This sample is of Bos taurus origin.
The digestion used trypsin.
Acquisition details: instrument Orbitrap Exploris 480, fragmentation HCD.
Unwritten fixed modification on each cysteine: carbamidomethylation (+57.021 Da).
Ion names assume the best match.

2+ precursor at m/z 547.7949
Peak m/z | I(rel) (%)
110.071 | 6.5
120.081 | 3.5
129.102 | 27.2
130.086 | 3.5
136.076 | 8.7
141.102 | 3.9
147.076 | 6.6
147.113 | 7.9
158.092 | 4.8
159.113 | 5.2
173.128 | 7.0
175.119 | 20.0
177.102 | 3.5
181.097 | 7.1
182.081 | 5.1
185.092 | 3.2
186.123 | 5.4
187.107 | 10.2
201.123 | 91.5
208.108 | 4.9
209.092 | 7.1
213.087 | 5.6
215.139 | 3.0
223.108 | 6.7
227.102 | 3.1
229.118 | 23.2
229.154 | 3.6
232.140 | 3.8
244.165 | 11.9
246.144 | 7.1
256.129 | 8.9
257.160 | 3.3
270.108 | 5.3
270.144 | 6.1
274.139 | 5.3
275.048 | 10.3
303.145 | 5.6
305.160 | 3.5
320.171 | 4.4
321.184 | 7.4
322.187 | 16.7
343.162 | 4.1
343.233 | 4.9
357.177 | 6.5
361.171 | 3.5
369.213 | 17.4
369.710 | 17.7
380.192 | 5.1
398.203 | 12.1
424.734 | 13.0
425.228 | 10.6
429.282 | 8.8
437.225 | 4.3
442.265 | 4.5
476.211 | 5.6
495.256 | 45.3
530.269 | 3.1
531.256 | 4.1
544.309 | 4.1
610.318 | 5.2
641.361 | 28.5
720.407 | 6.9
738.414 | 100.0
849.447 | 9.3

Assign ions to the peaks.
y1+ +K at 147.113 | y2+ +P at 244.165 | y4+ +GK at 429.282 | y5+ +D at 544.309 | y6+ +P at 641.361 | y6++ at 321.184 | y7+ +P at 738.414 | y7++ at 369.710 | b2+ +DI at 229.118 | b3+ +Q at 357.177 | y1-H2O+ at 129.102 | y1-NH3+ at 130.086 | y7-H2O+ at 720.407 | y8-NH3+ at 849.447 | y8-H2O++ at 424.734 | y8-NH3++ at 425.228 | a2+ at 201.123 | internal-PD-CO at 185.092 | internal-GK at 186.123 | internal-PD at 213.087 | internal-PDG at 270.108 | internal-PDGK at 398.203 | internal-PPDGK at 495.256

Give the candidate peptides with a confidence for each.
DIQPPDGKPK, 99%

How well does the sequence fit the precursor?
Theory gives m/z 547.7957; the error is then -1.4 ppm.

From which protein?
Pleckstrin homology domain containing B2 (LOC132345923, A0AAA9SE11), residues 64 to 73; the same sequence is also encoded elsewhere (other genes: 1).

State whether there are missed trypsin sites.
Missed sites: 0.

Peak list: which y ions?
y1, y2, y4, y5, y6 and y7.